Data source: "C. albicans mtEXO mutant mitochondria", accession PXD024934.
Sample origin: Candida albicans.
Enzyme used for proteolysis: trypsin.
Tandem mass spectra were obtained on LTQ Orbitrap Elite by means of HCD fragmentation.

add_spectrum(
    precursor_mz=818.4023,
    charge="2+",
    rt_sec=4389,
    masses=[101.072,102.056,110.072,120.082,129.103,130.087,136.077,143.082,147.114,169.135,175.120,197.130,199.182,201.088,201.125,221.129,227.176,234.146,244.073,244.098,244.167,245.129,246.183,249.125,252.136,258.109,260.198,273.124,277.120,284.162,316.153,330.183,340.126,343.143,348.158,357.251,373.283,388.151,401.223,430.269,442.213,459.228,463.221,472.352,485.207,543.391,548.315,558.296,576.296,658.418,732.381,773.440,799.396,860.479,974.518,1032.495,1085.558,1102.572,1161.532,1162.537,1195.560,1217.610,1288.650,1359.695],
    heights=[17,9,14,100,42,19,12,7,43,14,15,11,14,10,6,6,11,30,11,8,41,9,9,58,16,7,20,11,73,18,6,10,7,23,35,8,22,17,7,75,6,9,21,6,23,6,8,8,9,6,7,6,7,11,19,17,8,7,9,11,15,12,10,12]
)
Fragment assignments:
- y1, 147.114
- y2, 260.198
- y3, 373.283
- y4, 472.352
- y5, 543.391
- y6, 658.418
- y7, 773.440
- y8, 860.479
- y9, 974.518
- y10, 1102.572
- y11, 1217.610
- y12, 1288.650
- y13, 1359.695
- b2, 277.120
- b3, 348.158
- y1-H2O, 129.103
- y1-NH3, 130.087
- y10-NH3, 1085.558
- a2, 249.125
- int. AA, 143.082
- int. LL-CO, 199.182
- int. EA, 201.088
- int. LL, 227.176
- int. AAD, 258.109
- immonium Q, 101.072
- immonium E, 102.056
- immonium F, 120.082
Best match: FEAADQNSDDAVLLK
Confidence in the match: very high
Modifications: none
Elemental formula: C70H110N18O27
Mass error: +6.9 ppm